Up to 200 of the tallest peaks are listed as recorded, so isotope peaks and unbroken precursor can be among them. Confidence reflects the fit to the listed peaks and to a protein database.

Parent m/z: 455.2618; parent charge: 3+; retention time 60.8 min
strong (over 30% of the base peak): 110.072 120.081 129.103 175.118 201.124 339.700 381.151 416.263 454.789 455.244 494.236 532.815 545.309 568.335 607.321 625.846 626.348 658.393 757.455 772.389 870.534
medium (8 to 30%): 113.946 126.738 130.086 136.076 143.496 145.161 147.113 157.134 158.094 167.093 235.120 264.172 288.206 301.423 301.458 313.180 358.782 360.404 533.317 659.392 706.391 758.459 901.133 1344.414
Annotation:
110.072	Imm-H
158.094	y_1-NH3
175.118	y_1
201.124	a_2
288.206	y_2
381.151	internal DAH[Carbamidomethyl]
416.263	y_3
494.236	b_4
532.815	y_8^2
533.317	y_8^2+i
545.309	y_4
568.335	y_9^2
607.321	b_5
625.846	y_10^2
626.348	y_10^2+i
658.393	y_5
659.392	y_5+i
706.391	b_6
757.455	y_6
758.459	y_6+i
870.534	y_7
Best candidate: LDAH[Carbamidomethyl]LVLEQLR - fairly confident, 90%
Intensity explained: 54%
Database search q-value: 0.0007
From protein: Myosin-11a isoform X1 (myh11a, A0A8M9QFE6)
Location: 697-707
Taxon: Danio rerio

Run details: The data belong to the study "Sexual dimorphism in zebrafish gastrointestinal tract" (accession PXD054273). The analysed material came from Danio rerio. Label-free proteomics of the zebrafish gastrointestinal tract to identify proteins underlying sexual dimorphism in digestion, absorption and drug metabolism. Experimental condition: material: gastrointestinal tract. Digestion was done with trypsin. MS/MS on Q Exactive HF, fragmentation by HCD.